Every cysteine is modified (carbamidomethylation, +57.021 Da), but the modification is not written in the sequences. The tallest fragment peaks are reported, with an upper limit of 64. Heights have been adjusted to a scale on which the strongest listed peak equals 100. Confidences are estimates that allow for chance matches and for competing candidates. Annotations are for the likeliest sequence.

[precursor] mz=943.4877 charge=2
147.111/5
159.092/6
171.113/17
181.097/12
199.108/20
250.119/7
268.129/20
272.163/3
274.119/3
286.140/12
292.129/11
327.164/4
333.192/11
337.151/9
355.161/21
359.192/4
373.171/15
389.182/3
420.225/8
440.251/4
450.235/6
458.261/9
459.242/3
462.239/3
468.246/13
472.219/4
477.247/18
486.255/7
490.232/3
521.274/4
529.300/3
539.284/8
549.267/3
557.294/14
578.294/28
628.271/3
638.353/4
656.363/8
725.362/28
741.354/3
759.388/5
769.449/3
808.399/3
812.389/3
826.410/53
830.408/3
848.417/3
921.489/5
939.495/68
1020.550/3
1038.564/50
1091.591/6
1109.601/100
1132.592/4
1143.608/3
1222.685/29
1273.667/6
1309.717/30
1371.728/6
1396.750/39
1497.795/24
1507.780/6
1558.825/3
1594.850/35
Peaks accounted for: [(147.11, "y1"), (159.09, "W immonium"), (171.11, "int. AV"), (181.10, "int. PT-H2O"), (199.11, "int. PT"), (268.13, "int. PTS-H2O"), (272.16, "int. SIA"), (274.12, "b3-H2O"), (286.14, "int. PTS"), (292.13, "b3"), (333.19, "y2"), (359.19, "int. SSIA"), (373.17, "int. PTSS"), (389.18, "b4"), (420.23, "y3"), (462.24, "a5"), (472.22, "b5-H2O"), (477.25, "y4"), (486.26, "int. PTSSI"), (490.23, "b5"), (557.29, "int. PTSSIA"), (578.29, "y5"), (725.36, "y6"), (808.40, "y7-H2O"), (826.41, "y7"), (830.41, "b9-H2O"), (848.42, "b9"), (921.49, "y8-H2O"), (939.50, "y8"), (1020.55, "y9-H2O"), (1038.56, "y9"), (1091.59, "y10-H2O"), (1109.60, "y10"), (1143.61, "b12-H2O"), (1222.69, "y11"), (1309.72, "y12"), (1396.75, "y13"), (1497.80, "y14"), (1594.85, "y15")]
Top hit: SGFPTSSIAVLTFTGSWK
Confidence in the match: 99%
Could also be: nothing close
Explained intensity: 83%
Backbone bonds with an ion: 15 of 17
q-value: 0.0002
Source protein: Phosphoglyceromutase (SRIMR7_32060, A0ABY3Z917)
Residues: 138-155
Protein's organism: Streptomyces rimosus

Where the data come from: The sample was sourced from Streptomyces rimosus subsp. rimosus. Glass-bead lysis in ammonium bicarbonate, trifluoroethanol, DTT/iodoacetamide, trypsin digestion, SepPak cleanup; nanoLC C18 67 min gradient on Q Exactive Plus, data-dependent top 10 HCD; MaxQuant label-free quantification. Conditions of this sample: material: cells. The digestion used trypsin. The software merged each recognised isotope cluster into one peak at charge 1.